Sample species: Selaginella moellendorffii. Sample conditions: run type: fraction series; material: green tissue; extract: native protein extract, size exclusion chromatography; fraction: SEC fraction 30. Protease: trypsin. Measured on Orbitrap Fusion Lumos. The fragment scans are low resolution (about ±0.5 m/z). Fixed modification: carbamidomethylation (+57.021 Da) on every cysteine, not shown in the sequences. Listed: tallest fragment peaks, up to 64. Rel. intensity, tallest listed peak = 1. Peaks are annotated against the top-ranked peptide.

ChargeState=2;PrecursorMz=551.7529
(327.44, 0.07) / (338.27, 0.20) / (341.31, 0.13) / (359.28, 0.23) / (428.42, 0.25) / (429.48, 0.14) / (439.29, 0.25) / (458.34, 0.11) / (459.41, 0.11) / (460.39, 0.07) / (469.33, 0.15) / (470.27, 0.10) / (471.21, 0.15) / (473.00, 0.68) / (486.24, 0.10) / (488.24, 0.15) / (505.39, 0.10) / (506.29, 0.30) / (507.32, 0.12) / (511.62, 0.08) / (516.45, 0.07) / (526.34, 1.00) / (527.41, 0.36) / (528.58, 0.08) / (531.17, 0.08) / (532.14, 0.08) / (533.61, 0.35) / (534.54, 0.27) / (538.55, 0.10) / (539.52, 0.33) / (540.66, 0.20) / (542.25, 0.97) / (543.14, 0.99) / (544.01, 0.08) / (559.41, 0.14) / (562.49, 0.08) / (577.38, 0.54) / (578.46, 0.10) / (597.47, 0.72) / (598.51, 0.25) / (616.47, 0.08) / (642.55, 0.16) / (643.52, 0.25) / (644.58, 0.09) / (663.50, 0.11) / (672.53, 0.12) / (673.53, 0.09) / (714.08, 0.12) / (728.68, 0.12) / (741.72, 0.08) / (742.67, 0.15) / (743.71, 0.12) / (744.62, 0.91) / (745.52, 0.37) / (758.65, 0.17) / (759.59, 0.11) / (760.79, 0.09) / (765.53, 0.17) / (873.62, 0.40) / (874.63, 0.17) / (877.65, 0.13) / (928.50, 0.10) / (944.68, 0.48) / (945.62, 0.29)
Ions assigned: y(2) at 338.27; y(3) at 469.33; y(4) at 526.34; y(5) at 597.47; y(6) at 744.62; y(7) at 873.62; y(8) at 944.68; y(8)++ at 473.00; b(4) at 359.28; b(5) at 506.29; b(6) at 577.38; b(8) at 765.53; b(9) at 928.50; b(4)-H2O at 341.31; b(6)-H2O at 559.41; b(7)-H2O at 616.47; prec-H2O++ at 543.14; b(5) 13C at 507.32; y(4) 13C at 527.41; b(6) 13C at 578.46; y(5) 13C at 598.51; y(6) 13C at 745.52; y(7) 13C at 874.63; y(8) 13C at 945.62
Top candidate: SAAEFAGMYR, probability 0.99
Chemical formula: C48H71N13O15S
Explained intensity: 59%
Backbone bonds with an ion: 8 of 9
Precursor neutral mass: 1101.491 Da